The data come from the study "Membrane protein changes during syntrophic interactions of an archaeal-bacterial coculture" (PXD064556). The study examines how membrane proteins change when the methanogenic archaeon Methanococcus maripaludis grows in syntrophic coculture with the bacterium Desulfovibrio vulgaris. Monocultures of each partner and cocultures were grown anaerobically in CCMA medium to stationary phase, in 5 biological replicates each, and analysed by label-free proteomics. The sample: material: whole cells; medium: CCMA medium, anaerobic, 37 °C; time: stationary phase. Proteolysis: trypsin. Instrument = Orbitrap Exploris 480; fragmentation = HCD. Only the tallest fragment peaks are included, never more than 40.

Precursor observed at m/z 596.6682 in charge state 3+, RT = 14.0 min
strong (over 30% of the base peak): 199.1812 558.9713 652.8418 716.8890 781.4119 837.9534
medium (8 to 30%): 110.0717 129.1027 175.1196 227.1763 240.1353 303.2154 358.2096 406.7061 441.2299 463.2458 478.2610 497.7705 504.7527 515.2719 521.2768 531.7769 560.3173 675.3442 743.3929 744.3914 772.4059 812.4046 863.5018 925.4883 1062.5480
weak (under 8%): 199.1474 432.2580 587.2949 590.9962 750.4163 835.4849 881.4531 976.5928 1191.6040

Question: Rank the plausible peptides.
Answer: ILEKLEHLHDQEKR - very high, 99%

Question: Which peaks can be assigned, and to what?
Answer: 175.12 is y1 +R, 303.22 is y2 +K, 432.26 is y3 +E, 560.32 is y4 +Q, 675.34 is y5 +D, 812.40 is y6 +H, 406.71 is y6^2, 925.49 is y7 +L, 463.25 is y7^2, 1062.55 is y8 +H, 531.78 is y8^2, 652.84 is y10^2 +LE, 716.89 is y11^2 +K, 478.26 is y11^3, 781.41 is y12^2 +E, 521.28 is y12^3, 837.95 is y13^2 +L, 558.97 is y13^3, 227.18 is b2 +IL, 863.50 is b7, 976.59 is b8 +L, 743.39 is b12^2, 587.29 is y9-H2O^2, 772.41 is y12-H2O^2, 199.18 is a2, 591.00 is p-NH3^3, 110.07 is Imm-H